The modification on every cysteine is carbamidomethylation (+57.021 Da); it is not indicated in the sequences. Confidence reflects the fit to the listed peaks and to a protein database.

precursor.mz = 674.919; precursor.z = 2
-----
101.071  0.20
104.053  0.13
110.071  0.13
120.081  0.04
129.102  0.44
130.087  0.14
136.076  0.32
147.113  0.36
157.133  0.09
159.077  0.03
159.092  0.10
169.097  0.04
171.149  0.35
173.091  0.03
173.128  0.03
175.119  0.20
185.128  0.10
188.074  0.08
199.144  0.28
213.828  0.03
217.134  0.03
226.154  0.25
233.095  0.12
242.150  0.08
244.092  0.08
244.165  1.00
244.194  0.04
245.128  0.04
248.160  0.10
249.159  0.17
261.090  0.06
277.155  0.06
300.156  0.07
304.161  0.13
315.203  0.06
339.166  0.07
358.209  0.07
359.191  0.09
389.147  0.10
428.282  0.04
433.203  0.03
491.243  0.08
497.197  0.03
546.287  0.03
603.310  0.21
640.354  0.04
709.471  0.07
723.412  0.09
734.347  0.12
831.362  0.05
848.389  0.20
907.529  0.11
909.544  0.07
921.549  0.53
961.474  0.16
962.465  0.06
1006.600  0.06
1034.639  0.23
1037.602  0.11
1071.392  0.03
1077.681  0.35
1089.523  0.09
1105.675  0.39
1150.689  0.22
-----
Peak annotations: y(1) +K (147.11), y(2) +P (244.17), y(3) +A (315.20), y(4) +L (428.28), y(8) (909.54), y(9) +Q (1037.60), y(10) +I (1150.69), b(2) +VV (199.14), b(6) (709.47), b(8) +PD (921.55), b(9) +L (1034.64), b(10) +A (1105.68), y(1)-H2O (129.10), y(1)-NH3 (130.09), y(2)-H2O (226.15), a(2) (171.15), a(10) (1077.68), int LA-CO (157.13), int AP (169.10), int LA (185.13), int IQ (242.15), int DLA (300.16), imm. Q (101.07)
ID: VVIQLRPDLAPK, probability 95%
Elemental formula: C62H109N17O16; Calculated mass: 1347.8238 Da; Explained intensity: 60%; Bonds covered: 8 of 11; Precursor neutral mass: 1347.823 Da

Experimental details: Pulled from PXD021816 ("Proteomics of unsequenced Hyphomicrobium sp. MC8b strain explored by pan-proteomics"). This sample is of Hyphomicrobium sp. MC8b origin. The sample: strain: MC8b; material: cells; medium: mineral minimal medium; time: exponential phase; genome: PRJEB40967. Protein digestion was performed with trypsin. Source instrument: Q Exactive HF.